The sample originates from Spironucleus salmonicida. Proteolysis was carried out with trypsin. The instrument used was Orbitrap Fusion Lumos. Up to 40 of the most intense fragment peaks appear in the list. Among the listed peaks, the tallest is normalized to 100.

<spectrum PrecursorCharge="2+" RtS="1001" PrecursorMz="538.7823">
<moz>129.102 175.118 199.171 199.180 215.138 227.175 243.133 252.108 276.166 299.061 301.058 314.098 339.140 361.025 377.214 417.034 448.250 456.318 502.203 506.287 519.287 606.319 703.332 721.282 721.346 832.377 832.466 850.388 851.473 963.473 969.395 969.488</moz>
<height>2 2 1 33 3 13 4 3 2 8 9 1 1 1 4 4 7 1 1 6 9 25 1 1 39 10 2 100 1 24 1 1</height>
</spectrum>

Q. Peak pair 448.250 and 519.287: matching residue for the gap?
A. Gap 71.037: alanine (A), residue mass 71.037.

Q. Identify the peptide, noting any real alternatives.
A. ILEDSAATTR
Confidence: 0.99

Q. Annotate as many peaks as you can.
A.
m/z 175.118: y(1)
m/z 276.166: y(2)
m/z 377.214: y(3)
m/z 448.250: y(4)
m/z 519.287: y(5)
m/z 606.319: y(6)
m/z 721.346: y(7)
m/z 850.388: y(8)
m/z 963.473: y(9)
m/z 227.175: b(2)
m/z 703.332: y(7)-H2O
m/z 832.377: y(8)-H2O
m/z 199.180: a(2)
m/z 215.138: internal LE-CO
m/z 243.133: internal LE

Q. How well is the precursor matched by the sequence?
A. The calculated value is m/z 538.7828, and the resulting error is -0.8 ppm.

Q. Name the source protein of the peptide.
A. Replication factor C, subunit 4 (SS50377_11646, V6LWX9), residues 139 to 148.